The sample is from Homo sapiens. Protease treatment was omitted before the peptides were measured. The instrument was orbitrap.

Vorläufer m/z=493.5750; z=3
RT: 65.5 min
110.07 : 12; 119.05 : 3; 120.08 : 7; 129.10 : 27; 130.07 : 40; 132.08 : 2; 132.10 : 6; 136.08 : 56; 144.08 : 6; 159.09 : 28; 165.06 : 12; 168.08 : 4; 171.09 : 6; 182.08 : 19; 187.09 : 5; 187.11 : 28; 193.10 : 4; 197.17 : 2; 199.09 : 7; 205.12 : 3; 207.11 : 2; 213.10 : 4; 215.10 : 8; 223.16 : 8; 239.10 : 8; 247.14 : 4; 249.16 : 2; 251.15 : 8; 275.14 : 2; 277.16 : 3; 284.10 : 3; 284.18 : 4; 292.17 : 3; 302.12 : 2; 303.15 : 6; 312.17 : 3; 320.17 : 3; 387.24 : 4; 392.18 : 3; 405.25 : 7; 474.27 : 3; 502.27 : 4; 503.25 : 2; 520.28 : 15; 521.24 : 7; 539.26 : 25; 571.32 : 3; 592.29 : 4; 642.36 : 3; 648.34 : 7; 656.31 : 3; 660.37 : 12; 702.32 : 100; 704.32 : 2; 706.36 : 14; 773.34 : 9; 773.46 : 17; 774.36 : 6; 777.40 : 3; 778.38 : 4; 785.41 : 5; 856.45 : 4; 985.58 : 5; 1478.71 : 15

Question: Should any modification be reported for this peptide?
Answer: No, none to report.

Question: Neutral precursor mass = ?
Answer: 1477.703 Da, i.e. (m/z − 1.00728) × 3.

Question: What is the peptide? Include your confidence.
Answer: KYLDWAYRSGGY, probability 99%

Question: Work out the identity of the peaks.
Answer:
182.08 → y1
239.10 → y2
539.26 → y5
702.32 → y6
292.17 → b2
405.25 → b3
520.28 → b4
706.36 → b5
777.40 → b6
521.24 → y5-H2O
275.14 → b2-NH3
387.24 → b3-H2O
502.27 → b4-H2O
503.25 → b4-NH3
1478.71 → precursor
249.16 → YL-CO internal
277.16 → YL internal
302.12 → DW internal
320.17 → YR internal
392.18 → YLD internal
136.08 → imm(Y)
159.09 → imm(W)

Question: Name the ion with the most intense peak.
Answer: Peak at m/z 702.32, assigned y6: the last 6 residues (YRSGGY), charge 1+.

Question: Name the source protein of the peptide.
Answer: U3 small nucleolar RNA-associated protein 6 homolog (UTP6, Q9NYH9), residues 479 to 490.

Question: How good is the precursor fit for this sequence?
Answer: Computed m/z 493.5736, giving +2.8 ppm error.